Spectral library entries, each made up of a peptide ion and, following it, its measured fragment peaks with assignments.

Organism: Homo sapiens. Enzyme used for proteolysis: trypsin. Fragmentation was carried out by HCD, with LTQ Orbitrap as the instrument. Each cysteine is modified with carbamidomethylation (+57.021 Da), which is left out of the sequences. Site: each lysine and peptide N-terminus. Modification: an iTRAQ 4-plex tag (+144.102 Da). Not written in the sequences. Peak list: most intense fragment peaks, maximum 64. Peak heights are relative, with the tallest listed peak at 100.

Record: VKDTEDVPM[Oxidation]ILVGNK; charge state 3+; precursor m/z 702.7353
(101.087 | 9)
(103.054 | 7)
(110.071 | 21)
(120.081 | 19)
(129.102 | 19)
(130.065 | 15)
(132.080 | 11)
(136.076 | 17)
(141.102 | 12)
(145.108 | 27) (cleaved tag)
(148.881 | 12)
(153.102 | 19)
(158.092 | 6)
(167.092 | 12)
(175.118 | 11)
(181.061 | 6)
(181.097 | 19)
(199.107 | 7)
(209.128 | 6)
(226.118 | 7)
(228.184 | 8)
(238.118 | 10)
(245.095 | 40) (PM[Oxidation] internal)
(291.215 | 90) (y1+)
(294.181 | 8)
(316.208 | 28) (b3++)
(332.242 | 7)
(348.236 | 9)
(358.179 | 10) (PM[Oxidation]I internal)
(365.182 | 9)
(388.232 | 21) (y2-NH3+)
(388.268 | 10)
(390.285 | 31)
(402.248 | 10)
(404.229 | 6)
(404.298 | 8)
(405.259 | 21) (y2+)
(415.281 | 7)
(420.257 | 6)
(428.193 | 6)
(443.272 | 27)
(445.255 | 7) (y3-NH3+)
(462.282 | 96) (y3+)
(476.293 | 10)
(484.306 | 9) (y8-CH4SO++)
(488.267 | 9)
(488.765 | 100) (b6++)
(516.303 | 6) (y8++)
(516.808 | 8) (y8++ 13C)
(528.361 | 6)
(538.301 | 10) (b7++)
(561.350 | 59) (y4+)
(586.825 | 8) (b8++)
(589.377 | 8)
(610.318 | 15)
(631.407 | 15) (b3+)
(660.344 | 18) (b9++)
(674.433 | 37) (y5+)
(681.737 | 7)
(685.398 | 6)
(697.364 | 7)
(787.517 | 13) (y6+)
(976.523 | 9) (b6+)
(1076.588 | 8)
How sure: 99%

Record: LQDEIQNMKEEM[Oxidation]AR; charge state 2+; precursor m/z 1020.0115
(101.087 | 11)
(110.071 | 4)
(120.080 | 5)
(126.054 | 3)
(129.102 | 4)
(130.097 | 4)
(136.075 | 4)
(137.028 | 3)
(138.054 | 10)
(139.086 | 3)
(143.081 | 6)
(145.108 | 15) (cleaved tag)
(148.890 | 6)
(155.081 | 4)
(156.076 | 4)
(158.092 | 6) (y1-NH3+)
(167.092 | 4)
(169.096 | 3)
(171.076 | 5)
(175.119 | 14) (y1+)
(181.060 | 3)
(185.092 | 5)
(188.151 | 4)
(205.427 | 4)
(246.155 | 4) (y2+)
(258.194 | 8) (b1+)
(291.215 | 16)
(329.193 | 11) (y3-CH4SO+)
(348.236 | 6)
(376.232 | 3)
(386.252 | 5) (b2+)
(392.160 | 3)
(392.262 | 4)
(393.191 | 5) (y3+)
(403.280 | 4)
(428.493 | 3)
(428.555 | 3)
(428.598 | 5)
(428.635 | 5)
(428.667 | 4)
(430.182 | 3)
(432.286 | 3)
(443.273 | 9)
(449.284 | 7)
(458.236 | 17) (y4-CH4SO+)
(501.279 | 100) (b3+)
(522.233 | 5) (y4+)
(562.367 | 4)
(587.277 | 7) (y5-CH4SO+)
(602.327 | 7) (a4+)
(630.321 | 36) (b4+)
(676.717 | 3)
(677.393 | 3)
(685.401 | 4)
(715.412 | 4) (a5+)
(737.877 | 7) (y11-CH4SO++)
(743.408 | 11) (b5+)
(769.875 | 3) (y11++)
(845.480 | 3)
(1027.078 | 3)
(1054.532 | 3)
(1386.661 | 3)
(1475.867 | 3)
(1642.003 | 4)
How sure: 98%

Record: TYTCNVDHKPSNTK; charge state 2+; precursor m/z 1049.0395
(101.087 | 9)
(136.515 | 4)
(145.108 | 14) (cleaved tag)
(148.880 | 7)
(154.180 | 4)
(163.119 | 4)
(178.060 | 4)
(218.161 | 10) (a1+)
(218.960 | 4)
(228.182 | 5)
(246.157 | 5) (b1+)
(291.213 | 14) (y1+)
(293.233 | 4)
(301.197 | 7)
(336.130 | 4)
(368.958 | 4)
(392.262 | 31) (y2+)
(428.386 | 4)
(428.446 | 5)
(428.486 | 6)
(428.521 | 6)
(428.548 | 4)
(431.160 | 4)
(441.556 | 4)
(455.124 | 4)
(459.532 | 4)
(484.950 | 3)
(488.245 | 5)
(489.277 | 7) (y3-NH3+)
(492.257 | 18) (b3-H2O+)
(506.304 | 13) (y3+)
(521.300 | 4)
(541.918 | 4)
(562.284 | 4)
(582.680 | 4)
(587.314 | 9)
(593.336 | 10) (y4+)
(666.026 | 3)
(672.381 | 8) (y5-H2O+)
(673.368 | 4) (y5-NH3+)
(690.321 | 6)
(690.389 | 100) (y5+)
(701.887 | 4)
(719.860 | 3)
(738.405 | 4)
(758.499 | 4)
(776.607 | 4)
(784.340 | 9) (b5+)
(785.931 | 4)
(811.104 | 4)
(813.444 | 7)
(883.413 | 4) (b6+)
(884.415 | 5)
(1047.124 | 5)
(1175.630 | 4)
(1215.177 | 4)
(1215.340 | 4)
(1298.106 | 4)
(1343.511 | 5)
(1453.011 | 4)
(1471.854 | 4)
(1538.046 | 4)
(1556.870 | 4)
(1780.098 | 4)
How sure: 99%

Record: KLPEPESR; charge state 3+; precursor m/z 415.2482
(100.084 | 5)
(101.088 | 19)
(130.061 | 6)
(136.076 | 5)
(141.102 | 5)
(143.109 | 8)
(145.108 | 27)
(145.113 | 33)
(158.092 | 18) (y1-NH3+)
(163.118 | 7)
(167.093 | 18)
(175.119 | 29) (y1+)
(195.163 | 15)
(199.108 | 11)
(209.160 | 5) (b1++)
(226.118 | 6)
(227.103 | 16)
(228.184 | 10)
(244.140 | 5) (y2-H2O+)
(245.125 | 9) (y2-NH3+)
(246.193 | 5)
(262.151 | 56) (y2+)
(265.702 | 5) (b2++)
(280.210 | 5)
(291.215 | 64)
(301.199 | 8)
(304.210 | 7)
(346.236 | 7)
(348.238 | 18)
(364.752 | 17)
(369.263 | 5)
(373.183 | 6) (y3-H2O+)
(378.247 | 7)
(378.749 | 22) (b4++)
(388.268 | 12)
(390.283 | 8)
(391.192 | 6) (y3+)
(400.229 | 14)
(401.263 | 7)
(402.247 | 22)
(404.299 | 8)
(417.312 | 8) (b1+)
(419.276 | 11)
(427.276 | 8) (b5++)
(461.319 | 8)
(470.236 | 7) (y4-H2O+)
(471.217 | 11) (y4-NH3+)
(474.294 | 17)
(476.298 | 31)
(488.246 | 100) (y4+)
(494.824 | 6)
(501.352 | 15)
(502.402 | 7) (a2+)
(514.348 | 6)
(530.395 | 9) (b2+)
(551.365 | 10)
(587.376 | 16)
(589.382 | 24)
(599.278 | 10) (y5-H2O+)
(617.289 | 9) (y5+)
(660.346 | 23)
(686.447 | 11)
(688.451 | 16)
(714.341 | 30) (y6+)
How sure: 99%

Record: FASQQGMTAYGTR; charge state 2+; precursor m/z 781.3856
(101.087 | 11)
(103.054 | 7)
(110.071 | 19)
(112.086 | 9) (Imm-R-NH3)
(113.070 | 9)
(120.080 | 15) (Imm-F)
(127.086 | 8)
(129.065 | 7)
(136.076 | 26) (Imm-Y)
(138.054 | 7)
(141.065 | 7)
(141.101 | 11)
(143.081 | 10)
(145.114 | 99)
(155.081 | 6)
(158.092 | 26) (y1-NH3+)
(163.119 | 10)
(167.081 | 9)
(167.093 | 20)
(169.096 | 7)
(171.076 | 10)
(175.119 | 36) (y1+)
(198.086 | 8)
(215.084 | 7)
(224.102 | 8)
(254.124 | 14)
(264.185 | 12) (a1+)
(272.105 | 7)
(291.216 | 31)
(292.182 | 29) (b1+)
(300.100 | 7)
(333.188 | 19) (y3+)
(363.217 | 14) (b2+)
(378.246 | 7)
(383.137 | 7)
(388.267 | 13)
(402.245 | 11)
(418.207 | 7)
(422.256 | 28) (a3+)
(432.240 | 100) (b3-H2O+)
(443.203 | 8)
(449.265 | 10)
(450.250 | 27) (b3+)
(466.766 | 7)
(467.277 | 36)
(479.224 | 23) (y4-NH3+)
(496.252 | 47) (y4+)
(550.313 | 13) (a4+)
(560.299 | 33) (b4-H2O+)
(567.287 | 33) (y5+)
(578.309 | 47) (b4+)
(595.333 | 17)
(596.345 | 6)
(668.339 | 41) (y6+)
(678.371 | 6) (a5+)
(688.360 | 9) (b5-H2O+)
(706.368 | 36) (b5+)
(763.391 | 20) (b6+)
(772.376 | 10) (precursor-H2O++)
(772.870 | 23) (precursor-NH3++)
(773.438 | 28)
(799.374 | 8) (y7+)
(856.401 | 39) (y8+)
(984.446 | 14) (y9+)
How sure: 99%